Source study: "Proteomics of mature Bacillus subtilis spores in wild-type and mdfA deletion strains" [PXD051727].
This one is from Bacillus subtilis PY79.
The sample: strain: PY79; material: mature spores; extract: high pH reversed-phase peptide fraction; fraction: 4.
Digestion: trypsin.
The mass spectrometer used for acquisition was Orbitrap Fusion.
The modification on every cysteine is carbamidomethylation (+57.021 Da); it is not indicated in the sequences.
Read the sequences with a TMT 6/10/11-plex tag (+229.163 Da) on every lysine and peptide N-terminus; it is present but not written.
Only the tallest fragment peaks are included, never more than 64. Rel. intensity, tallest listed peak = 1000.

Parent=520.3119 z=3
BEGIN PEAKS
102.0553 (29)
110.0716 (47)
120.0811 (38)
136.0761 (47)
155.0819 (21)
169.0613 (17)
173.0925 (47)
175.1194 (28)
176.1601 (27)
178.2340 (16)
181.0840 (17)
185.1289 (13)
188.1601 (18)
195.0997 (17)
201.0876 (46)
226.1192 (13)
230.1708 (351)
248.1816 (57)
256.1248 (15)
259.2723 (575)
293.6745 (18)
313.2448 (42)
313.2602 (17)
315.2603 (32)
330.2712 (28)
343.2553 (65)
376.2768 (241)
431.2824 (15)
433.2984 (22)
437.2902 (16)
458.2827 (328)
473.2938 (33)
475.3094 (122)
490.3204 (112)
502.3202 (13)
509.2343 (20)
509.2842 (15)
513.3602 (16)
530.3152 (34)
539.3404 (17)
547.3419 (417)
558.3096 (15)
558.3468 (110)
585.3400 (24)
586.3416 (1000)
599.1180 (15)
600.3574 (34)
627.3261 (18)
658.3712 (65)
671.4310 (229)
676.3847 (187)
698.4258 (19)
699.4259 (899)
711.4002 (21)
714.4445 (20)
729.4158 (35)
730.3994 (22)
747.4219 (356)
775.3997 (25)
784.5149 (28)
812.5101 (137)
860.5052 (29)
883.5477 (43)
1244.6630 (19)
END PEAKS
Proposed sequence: IDQLIAEGNK
Confidence: 0.99
Formula: C63[13C]8H121N15[15N]2O21; Precursor error: +0.4 ppm; Share of listed intensity explained: 76%; Backbone bonds with an ion: 9 of 9; Source protein: UPF0053 protein YhdP (yhdP, O07585); Location: 34-43; Species: Bacillus subtilis
Peaks accounted for: 376.2768 -> y1, 490.3204 -> y2, 547.3419 -> y3, 676.3847 -> y4, 747.4219 -> y5, 860.5052 -> y6, 343.2553 -> b1, 458.2827 -> b2, 586.3416 -> b3, 699.4259 -> b4, 812.5101 -> b5, 883.5477 -> b6, 473.2938 -> y2-NH3, 530.3152 -> y3-NH3, 658.3712 -> y4-H2O, 729.4158 -> y5-H2O, 730.3994 -> y5-NH3, 315.2603 -> a1, 558.3468 -> a3, 671.4310 -> a4, 784.5149 -> a5, 173.0925 -> int(AE-CO), 185.1289 -> int(IA), 201.0876 -> int(AE), 102.0553 -> imm(E), 230.1708 -> whole tag